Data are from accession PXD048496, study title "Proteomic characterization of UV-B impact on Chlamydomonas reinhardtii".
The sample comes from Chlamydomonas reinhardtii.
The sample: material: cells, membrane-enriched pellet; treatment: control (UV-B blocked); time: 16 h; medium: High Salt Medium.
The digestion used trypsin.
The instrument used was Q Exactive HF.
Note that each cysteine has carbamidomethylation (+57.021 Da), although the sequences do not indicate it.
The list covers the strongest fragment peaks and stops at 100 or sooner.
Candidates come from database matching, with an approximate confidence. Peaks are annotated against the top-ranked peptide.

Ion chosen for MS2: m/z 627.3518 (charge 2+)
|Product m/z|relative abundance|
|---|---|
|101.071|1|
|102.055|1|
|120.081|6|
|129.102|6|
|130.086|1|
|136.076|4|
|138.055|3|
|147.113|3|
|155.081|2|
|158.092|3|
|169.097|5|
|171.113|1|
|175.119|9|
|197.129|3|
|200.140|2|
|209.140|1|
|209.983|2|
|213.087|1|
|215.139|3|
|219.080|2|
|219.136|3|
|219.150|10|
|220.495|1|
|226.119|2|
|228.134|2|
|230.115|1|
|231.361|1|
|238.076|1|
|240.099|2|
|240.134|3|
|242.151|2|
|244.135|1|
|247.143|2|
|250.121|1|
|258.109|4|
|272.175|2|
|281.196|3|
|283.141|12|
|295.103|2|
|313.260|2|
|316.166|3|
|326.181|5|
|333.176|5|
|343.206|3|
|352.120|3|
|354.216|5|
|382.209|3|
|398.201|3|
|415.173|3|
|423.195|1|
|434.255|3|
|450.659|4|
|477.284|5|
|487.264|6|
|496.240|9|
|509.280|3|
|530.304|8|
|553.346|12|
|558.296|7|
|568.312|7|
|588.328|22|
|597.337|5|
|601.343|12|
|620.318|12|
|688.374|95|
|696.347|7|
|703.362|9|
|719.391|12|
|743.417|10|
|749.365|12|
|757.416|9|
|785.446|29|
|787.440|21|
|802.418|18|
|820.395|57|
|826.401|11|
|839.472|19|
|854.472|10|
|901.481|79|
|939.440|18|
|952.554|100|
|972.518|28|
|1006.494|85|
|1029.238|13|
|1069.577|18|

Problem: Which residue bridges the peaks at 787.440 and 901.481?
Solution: For a gap of 114.041, the match is asparagine (N), with residue mass 114.043.

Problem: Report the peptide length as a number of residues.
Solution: 13 residues in total.

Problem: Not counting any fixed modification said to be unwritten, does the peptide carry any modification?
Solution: None to report.

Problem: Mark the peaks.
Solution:
y1+ +R 175.119
y5+ 530.304
y6+ +A 601.343
y7+ +S 688.374
y8+ +V 787.440
y9+ +N 901.481
y10+ +A 972.518
y11+ +P 1069.577
y1-NH3+ 158.092
int(SAA) 230.115
int(APA) 240.134
int(AAV) 242.151
int(PAN) 283.141
int(PANV) 382.209

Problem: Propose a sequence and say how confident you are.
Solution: LAPANVSAAAVNR
Posterior probability: 99%

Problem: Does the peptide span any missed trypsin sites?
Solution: There are none.

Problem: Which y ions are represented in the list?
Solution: y1, y5, y6, y7, y8, y9, y10 and y11.

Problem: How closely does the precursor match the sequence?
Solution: Theoretical m/z = 627.3517, thus error = +0.2 ppm.